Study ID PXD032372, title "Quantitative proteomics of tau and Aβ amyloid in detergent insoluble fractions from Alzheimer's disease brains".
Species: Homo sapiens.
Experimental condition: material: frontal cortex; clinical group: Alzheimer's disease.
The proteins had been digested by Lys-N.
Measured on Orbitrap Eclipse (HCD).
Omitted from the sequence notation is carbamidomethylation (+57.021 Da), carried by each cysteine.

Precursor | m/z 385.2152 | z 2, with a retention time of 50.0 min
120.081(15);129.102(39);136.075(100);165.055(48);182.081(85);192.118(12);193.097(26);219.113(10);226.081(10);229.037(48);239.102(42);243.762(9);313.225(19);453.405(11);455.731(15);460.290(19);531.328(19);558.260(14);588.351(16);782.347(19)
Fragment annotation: 182.081 (y1 +Y); 239.102 (y2 +G); 313.225 (b3 +KAI); 460.290 (b4 +F); 531.328 (b5 +A); 588.351 (b6 +G); 219.113 (int(FA)); 120.081 (immonium F); 136.075 (immonium Y)
Assignment: KAIFAGY
Estimated confidence: 99%
Formula: C38H56N8O9
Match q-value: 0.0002
From protein: Large ribosomal subunit protein eL33 (RPL35A, P18077)